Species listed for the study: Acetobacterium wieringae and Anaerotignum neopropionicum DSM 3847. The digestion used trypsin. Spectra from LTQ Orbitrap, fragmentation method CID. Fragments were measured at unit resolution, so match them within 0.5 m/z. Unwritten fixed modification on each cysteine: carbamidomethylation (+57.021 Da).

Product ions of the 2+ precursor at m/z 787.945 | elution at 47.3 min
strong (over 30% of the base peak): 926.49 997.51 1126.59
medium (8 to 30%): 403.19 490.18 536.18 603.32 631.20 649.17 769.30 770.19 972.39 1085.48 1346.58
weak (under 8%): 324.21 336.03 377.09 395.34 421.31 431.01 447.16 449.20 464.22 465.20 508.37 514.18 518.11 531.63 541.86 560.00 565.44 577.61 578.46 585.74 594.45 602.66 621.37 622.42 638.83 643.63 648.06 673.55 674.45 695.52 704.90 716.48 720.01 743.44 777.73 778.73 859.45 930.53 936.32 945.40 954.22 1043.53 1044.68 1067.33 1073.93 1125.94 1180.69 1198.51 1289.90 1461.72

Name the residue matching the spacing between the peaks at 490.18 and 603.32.
Between the peaks lies a gap of 113.14, matching leucine or isoleucine (L/I), for which the residue mass is 113.08.

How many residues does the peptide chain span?
Number of residues: 14.

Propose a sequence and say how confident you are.
1) IDGYEAPIILLTEK - fairly confident

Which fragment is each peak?
377.09 y3
431.01 b4-H2O
449.20 b4
490.18 y4
603.32 y5
631.20 b6-H2O
649.17 b6
716.48 y6
859.45 b8
926.49 y8
972.39 b9
997.51 y9
1085.48 b10
1126.59 y10
1180.69 b11-H2O
1198.51 b11
1346.58 y12
1461.72 y13

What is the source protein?
D-alanyl-D-alanine dipeptidase (LNN31_15290, A0ABY6HF99, Acetobacterium wieringae), residues 39 to 52; it is shared, with other genes numbering 1.

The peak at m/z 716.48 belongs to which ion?
That's y6 at m/z 716.48, in other words the last 6 residues (ILLTEK), charge 1+.